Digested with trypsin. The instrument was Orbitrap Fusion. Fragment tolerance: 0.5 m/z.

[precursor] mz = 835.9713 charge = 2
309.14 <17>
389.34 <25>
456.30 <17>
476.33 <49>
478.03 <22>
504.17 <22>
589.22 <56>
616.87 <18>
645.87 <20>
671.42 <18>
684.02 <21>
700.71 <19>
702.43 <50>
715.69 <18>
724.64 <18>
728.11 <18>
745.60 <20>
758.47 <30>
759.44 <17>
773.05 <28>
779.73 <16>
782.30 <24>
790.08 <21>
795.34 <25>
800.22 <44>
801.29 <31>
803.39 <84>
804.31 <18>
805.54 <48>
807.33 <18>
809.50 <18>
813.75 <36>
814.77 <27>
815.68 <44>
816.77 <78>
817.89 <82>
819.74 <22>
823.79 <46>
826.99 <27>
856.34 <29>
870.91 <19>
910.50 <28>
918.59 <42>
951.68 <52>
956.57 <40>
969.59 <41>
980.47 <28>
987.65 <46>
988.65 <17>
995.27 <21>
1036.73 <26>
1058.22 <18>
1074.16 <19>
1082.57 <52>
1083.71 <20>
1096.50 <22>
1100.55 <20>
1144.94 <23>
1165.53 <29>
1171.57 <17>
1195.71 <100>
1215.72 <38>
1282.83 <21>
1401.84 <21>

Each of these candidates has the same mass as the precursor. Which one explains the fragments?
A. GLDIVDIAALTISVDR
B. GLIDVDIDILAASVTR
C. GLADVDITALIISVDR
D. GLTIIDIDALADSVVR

Candidate C: GLADVDITALIISVDR. The matched b and y ions number 9 for A, 2 for B, 17 for C and 6 for D.

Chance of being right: 0.99
Marked peaks: y3 389.34, y4 476.33, y5 589.22, y6 702.43, y7 815.68, y9 987.65, y10 1100.55, y11 1215.72, y13^2 715.69, b5 456.30, b9 856.34, b10 969.59, b11 1082.57, b12 1195.71, b13 1282.83, p-H2O^2 826.99, y9 iso1 988.65, b11 iso1 1083.71